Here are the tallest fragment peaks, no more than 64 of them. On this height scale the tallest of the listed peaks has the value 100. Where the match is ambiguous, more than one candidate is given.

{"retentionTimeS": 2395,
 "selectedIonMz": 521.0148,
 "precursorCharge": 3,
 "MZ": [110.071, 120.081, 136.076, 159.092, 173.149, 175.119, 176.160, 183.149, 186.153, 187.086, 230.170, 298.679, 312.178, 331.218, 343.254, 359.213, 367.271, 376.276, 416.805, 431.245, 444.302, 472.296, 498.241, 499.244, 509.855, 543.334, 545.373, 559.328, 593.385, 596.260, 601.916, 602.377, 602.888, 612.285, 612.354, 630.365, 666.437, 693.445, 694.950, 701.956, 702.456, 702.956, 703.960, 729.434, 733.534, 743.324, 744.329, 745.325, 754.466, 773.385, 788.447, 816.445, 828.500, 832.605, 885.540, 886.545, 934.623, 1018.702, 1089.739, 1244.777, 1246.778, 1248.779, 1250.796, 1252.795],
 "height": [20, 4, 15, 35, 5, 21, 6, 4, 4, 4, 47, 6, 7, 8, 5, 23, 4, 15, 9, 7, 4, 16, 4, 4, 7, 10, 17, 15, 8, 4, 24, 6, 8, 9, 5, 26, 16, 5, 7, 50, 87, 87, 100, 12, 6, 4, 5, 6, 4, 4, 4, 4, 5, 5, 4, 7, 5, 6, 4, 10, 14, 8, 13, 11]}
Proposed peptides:
#1 (+229.16)-EIASVVK(+229.16)K(+229.16) [99%]
PTMs: a TMT 6/10/11-plex tag on the N-terminus, a TMT 6/10/11-plex tag on K7 and a TMT 6/10/11-plex tag on K8
Molecular formula: C63[13C]12H132N13[15N]3O18
Precursor mass error: +0.4 ppm
Backbone bonds with an ion: 7 of 7
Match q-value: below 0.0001
Protein: Aspartate aminotransferase, mitochondrial (Got2, P05202)
Species: Mus musculus
Order not shown by the fragments: none
Assignments: 230.170 = tag ion, 331.218 = a_1, 359.213 = b_1, 367.271 = y_2(2+), 376.276 = y_1, 416.805 = y_3(2+), 444.302 = a_2, 472.296 = b_2, 509.855 = y_5(2+), 543.334 = b_3, 545.373 = y_6(2+), 593.385 = b_7(2+), 601.916 = y_7(2+), 612.354 = b_4-H2O, 630.365 = b_4, 729.434 = b_5, 733.534 = y_2, 828.500 = b_6, 832.605 = y_3, 1018.702 = y_5, 1089.739 = y_6
Likely co-fragmented peptide: (+229.16)-IESAWMNGEHR [z=3] - 175.119 = y_1, 312.178 = y_2, 498.241 = y_4, 559.328 = b_3, 612.285 = y_5, 743.324 = y_6, 816.445 = b_5

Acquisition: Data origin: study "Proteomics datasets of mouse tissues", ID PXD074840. The sample was obtained from Mus musculus. Recorded for this sample: strain: C57BL/6N; sex: male and female mixed in TMT set. Proteolysis was carried out with trypsin. Setup: Orbitrap Exploris 240, HCD.